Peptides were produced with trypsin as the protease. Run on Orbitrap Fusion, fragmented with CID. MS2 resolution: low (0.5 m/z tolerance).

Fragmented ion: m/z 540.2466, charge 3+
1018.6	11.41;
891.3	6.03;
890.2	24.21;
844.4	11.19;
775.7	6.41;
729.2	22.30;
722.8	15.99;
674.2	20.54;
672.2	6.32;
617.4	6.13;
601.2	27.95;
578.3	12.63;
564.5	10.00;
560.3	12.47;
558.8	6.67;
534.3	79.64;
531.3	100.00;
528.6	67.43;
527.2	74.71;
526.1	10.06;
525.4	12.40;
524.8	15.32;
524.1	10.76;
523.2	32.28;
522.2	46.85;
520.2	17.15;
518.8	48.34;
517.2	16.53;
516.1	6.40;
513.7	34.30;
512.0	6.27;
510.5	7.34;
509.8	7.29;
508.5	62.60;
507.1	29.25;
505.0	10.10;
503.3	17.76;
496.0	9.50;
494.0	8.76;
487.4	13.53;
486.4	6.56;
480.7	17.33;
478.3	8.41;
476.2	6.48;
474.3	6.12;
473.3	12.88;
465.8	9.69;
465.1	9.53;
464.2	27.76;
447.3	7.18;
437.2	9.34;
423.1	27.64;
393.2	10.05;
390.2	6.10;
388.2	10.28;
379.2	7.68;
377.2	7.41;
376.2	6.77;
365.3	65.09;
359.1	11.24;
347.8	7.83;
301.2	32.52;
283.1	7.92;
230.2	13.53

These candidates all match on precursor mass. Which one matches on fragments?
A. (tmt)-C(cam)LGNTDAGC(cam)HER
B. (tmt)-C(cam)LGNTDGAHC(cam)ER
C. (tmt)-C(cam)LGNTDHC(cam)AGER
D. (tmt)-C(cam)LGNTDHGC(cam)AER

The peptide is (tmt)-C(cam)LGNTDGAHC(cam)ER (B). b and y ion matches: 16 for A, 19 for B, 13 for C and 13 for D.

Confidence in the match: high
Assigned peaks:
  301.2 y4^2
  365.3 y6^2
  390.2 b1
  423.1 y7^2
  464.2 y3
  465.1 y3 13C
  473.3 y8^2
  503.3 b2
  509.8 b8^2
  534.3 prec-H2O^3
  558.8 y10^2
  560.3 b3
  578.3 b9^2
  601.2 y4
  672.2 y5
  674.2 b4
  722.8 b11^2
  729.2 y6
  844.4 y7
  890.2 b6
  891.3 b6 13C